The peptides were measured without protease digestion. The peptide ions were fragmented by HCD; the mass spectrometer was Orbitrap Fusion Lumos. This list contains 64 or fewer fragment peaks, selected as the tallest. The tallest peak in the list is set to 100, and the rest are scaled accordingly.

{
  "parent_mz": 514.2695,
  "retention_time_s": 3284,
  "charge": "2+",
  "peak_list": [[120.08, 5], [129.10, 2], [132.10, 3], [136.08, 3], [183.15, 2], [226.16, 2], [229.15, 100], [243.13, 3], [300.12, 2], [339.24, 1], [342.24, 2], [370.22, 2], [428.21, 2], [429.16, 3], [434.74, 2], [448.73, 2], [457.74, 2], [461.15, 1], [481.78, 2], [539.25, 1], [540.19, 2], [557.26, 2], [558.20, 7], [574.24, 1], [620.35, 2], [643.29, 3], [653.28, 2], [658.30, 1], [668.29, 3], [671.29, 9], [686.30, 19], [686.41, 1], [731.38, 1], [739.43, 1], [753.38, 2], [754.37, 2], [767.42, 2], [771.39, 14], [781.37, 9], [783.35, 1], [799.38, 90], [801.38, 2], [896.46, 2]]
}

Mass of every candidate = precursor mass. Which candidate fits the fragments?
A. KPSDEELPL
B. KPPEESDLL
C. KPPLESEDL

Choose A, KPSDEELPL.

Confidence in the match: near certain
Ion assignments:
mz,ion
132.10,y1
226.16,b2
229.15,y2
243.13,internal EL
300.12,internal PSD
342.24,y3
428.21,b4
429.16,internal PSDE
461.15,internal SDEE
539.25,b5-H2O
557.26,b5
558.20,internal PSDEE
658.30,a6
668.29,b6-H2O
671.29,internal PSDEEL
686.30,b6
771.39,a7
781.37,b7-H2O
799.38,b7